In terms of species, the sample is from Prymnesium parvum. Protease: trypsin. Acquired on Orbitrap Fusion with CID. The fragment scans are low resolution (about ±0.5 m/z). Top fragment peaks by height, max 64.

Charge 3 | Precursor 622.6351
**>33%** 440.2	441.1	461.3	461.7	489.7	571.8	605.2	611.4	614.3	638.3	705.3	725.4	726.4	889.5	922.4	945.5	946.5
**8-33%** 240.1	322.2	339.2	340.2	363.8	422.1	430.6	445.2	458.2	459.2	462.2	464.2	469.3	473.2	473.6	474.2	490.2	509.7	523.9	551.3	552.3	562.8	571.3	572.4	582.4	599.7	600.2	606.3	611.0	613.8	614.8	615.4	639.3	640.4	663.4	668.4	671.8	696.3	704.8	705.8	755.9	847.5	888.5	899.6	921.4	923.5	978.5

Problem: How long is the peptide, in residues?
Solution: Number of residues: 17.

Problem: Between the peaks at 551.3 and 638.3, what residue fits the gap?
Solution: The gap comes to 87.0. The residue that fits is serine (S), residue mass 87.0.

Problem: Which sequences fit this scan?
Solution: EQVTPLGYGPVSSNDFR (confident)

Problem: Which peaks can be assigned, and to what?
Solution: y2 at 322.2; b3-H2O at 339.2; b4-H2O at 440.2; b4-H2O 13C at 441.1; b4 at 458.2; b4 13C at 459.2; y8++ at 461.3; b9++ at 473.2; y9++ at 489.7; y4 at 551.3; y4 13C at 552.3; y10++ or b11++ at 571.3; y11++ at 600.2; b12++ at 614.8; y5 at 638.3; y5 13C at 639.3; b6 at 668.4; y13++ at 705.3; y6 or b7 at 725.4; b8 at 888.5; y8 at 921.4; b9 at 945.5; y9 at 978.5

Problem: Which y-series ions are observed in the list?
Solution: y2, y4, y5, y8, y9, y11 and y13.